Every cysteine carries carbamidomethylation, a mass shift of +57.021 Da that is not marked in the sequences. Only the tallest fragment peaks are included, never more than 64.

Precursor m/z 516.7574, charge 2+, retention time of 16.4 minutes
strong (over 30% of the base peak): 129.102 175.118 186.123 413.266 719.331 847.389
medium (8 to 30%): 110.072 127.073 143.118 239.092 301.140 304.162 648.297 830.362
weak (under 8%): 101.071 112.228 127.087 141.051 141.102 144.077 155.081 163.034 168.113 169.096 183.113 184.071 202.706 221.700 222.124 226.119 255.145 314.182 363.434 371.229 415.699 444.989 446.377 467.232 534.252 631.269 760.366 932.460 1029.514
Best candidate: GKQANTEER
Match probability: 99%
Formula: C40H69N15O17 | Mass error: +0.6 ppm | Explained intensity: 41% | Cleavages seen: 6 of 8 | Precursor neutral mass: 1031.500 Da
Annotated peaks: [(847.389, "y7"), (719.331, "y6"), (186.123, "b2"), (175.118, "y1"), (648.297, "y5"), (830.362, "y7-NH3"), (304.162, "y2"), (314.182, "b3"), (169.096, "b2-NH3"), (101.071, "Imm-Q"), (631.269, "y5-NH3"), (534.252, "y4"), (168.113, "b2-H2O")]

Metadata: Sampled organism(s): Homo sapiens. Conditions of this sample: material: breast tumour tissue (FFPE) spiked with super-SILAC mix. Peptides were produced with trypsin as the protease. Fragmentation = HCD.